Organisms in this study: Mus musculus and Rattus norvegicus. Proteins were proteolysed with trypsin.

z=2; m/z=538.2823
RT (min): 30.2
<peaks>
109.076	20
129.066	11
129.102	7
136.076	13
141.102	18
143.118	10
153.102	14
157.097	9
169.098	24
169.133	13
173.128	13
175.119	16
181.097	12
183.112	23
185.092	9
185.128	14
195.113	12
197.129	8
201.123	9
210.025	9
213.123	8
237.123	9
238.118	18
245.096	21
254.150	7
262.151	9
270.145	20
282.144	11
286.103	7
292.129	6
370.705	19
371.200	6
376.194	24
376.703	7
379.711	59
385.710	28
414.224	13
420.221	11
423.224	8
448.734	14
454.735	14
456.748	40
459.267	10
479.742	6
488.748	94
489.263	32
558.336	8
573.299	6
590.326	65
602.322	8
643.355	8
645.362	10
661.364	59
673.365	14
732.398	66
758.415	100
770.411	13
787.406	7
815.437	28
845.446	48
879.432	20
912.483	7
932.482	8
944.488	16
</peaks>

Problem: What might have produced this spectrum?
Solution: VPM[Oxidation]SSVNLGR, 99%

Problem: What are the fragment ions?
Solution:
m/z 175.119: y1
m/z 459.267: y4
m/z 558.336: y5
m/z 645.362: y6
m/z 732.398: y7
m/z 879.432: y8
m/z 488.748: y9++
m/z 197.129: b2
m/z 815.437: y8-CH4SO
m/z 912.483: y9-CH4SO
m/z 456.748: y9-CH4SO++
m/z 479.742: y9-H2O++
m/z 169.133: a2

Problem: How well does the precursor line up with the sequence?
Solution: The calculated m/z comes out at 538.2819, for an error of +0.8 ppm.

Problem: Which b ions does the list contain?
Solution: b2.

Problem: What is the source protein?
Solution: Synaptotagmin-5 (Syt5, Q9R0N5, Mus musculus), residues 212 to 221 (shared; other genes: 1).